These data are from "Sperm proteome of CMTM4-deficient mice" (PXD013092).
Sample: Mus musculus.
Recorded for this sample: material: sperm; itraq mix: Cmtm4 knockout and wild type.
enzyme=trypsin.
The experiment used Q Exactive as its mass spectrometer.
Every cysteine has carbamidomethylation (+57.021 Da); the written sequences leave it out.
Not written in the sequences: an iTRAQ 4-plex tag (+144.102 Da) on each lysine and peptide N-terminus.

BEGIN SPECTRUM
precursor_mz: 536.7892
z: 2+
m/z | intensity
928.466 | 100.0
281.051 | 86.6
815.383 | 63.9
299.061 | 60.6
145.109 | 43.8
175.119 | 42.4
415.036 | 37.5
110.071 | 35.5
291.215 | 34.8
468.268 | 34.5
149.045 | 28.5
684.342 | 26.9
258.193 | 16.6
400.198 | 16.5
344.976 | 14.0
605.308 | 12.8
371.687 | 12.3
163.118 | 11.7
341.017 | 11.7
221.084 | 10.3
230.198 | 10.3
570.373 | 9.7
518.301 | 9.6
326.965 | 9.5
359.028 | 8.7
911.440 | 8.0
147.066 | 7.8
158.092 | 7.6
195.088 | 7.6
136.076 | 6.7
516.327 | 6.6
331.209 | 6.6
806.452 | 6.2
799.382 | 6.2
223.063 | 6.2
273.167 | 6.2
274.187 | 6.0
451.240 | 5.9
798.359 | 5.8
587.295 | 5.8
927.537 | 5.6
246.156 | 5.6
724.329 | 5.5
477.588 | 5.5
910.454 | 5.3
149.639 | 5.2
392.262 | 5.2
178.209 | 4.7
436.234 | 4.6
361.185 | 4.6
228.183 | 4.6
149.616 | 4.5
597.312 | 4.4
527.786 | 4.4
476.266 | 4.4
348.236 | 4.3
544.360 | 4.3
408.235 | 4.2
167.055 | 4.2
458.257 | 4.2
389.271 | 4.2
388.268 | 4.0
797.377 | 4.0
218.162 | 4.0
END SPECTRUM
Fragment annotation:
ion	m/z
y1	175.119
y2	274.187
y3	331.209
y4	468.268
y5	597.312
y6	684.342
y7	815.383
b1	258.193
b3	476.266
b4	605.308
b5++	371.687
b6	799.382
b6++	400.198
y1-NH3	158.092
y4-NH3	451.240
y7-H2O	797.377
y7-NH3	798.359
b3-H2O	458.257
b4-H2O	587.295
a1	230.198
prec-H2O++	527.786
imm. H	110.071
cleaved tag	145.109
Peptide matches:
- LMSEHGVR - firm
Elemental formula: C42[13C]3H77N14[15N]O13S
Theoretical neutral mass: 1071.5617 Da
Error: +2.0 ppm
Share of listed intensity explained: 40%
Cleavages seen: 7 of 7
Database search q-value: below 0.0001
Order taken from the database: none